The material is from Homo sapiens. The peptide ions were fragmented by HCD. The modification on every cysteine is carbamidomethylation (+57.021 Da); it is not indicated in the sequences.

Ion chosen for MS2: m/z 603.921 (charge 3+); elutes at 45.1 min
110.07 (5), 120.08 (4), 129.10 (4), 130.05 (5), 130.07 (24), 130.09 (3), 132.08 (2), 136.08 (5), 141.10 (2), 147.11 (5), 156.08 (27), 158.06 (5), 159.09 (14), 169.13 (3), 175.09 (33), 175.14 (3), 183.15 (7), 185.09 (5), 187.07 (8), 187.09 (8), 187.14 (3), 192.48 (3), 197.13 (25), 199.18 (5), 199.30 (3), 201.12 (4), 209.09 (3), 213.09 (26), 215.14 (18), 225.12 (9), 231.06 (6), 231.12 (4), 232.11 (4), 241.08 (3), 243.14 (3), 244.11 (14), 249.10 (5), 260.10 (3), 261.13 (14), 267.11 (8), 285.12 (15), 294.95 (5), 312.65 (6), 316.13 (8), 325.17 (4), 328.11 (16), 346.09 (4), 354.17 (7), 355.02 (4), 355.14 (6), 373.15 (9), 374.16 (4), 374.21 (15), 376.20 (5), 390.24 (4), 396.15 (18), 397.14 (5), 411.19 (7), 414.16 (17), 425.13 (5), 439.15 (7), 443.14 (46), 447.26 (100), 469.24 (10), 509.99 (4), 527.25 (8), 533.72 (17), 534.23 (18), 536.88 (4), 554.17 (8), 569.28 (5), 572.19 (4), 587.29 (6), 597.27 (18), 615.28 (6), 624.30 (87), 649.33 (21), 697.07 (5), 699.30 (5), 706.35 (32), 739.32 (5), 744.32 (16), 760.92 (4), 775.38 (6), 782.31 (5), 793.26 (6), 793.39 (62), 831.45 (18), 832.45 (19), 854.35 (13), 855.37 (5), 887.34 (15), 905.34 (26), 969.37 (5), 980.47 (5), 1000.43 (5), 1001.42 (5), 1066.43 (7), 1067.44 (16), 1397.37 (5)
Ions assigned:
ion	m/z
y1 +H	156.08
y2 +E	285.12
y3 +E	414.16
y4 +I	527.25
y5 +P	624.30
y5++	312.65
y6 +D	739.32
y7 +D	854.35
y8 +D	969.37
y9 +P	1066.43
y9++	533.72
b2 +EL	243.14
b5 +EGW	615.28
b6 +E	744.32
y2-H2O	267.11
y3-H2O	396.15
b2-H2O	225.12
b3-H2O	354.17
b4-H2O	411.19
b5-H2O	597.27
a2	215.14
internal PDD	328.11
internal DDD	346.09
internal EGW-H2O	355.14
internal EGW	373.15
internal PDDD	443.14
imm. H	110.07
imm. W	159.09
y9++ isotope	534.23
Call: ELEGWEPDDDPIEEH
Match probability: 0.99
Theoretical neutral mass: 1808.7377 Da
Intensity explained: 37%
Bonds covered: 11 of 14
Taxon: Homo sapiens
Neutral mass: 1808.741 Da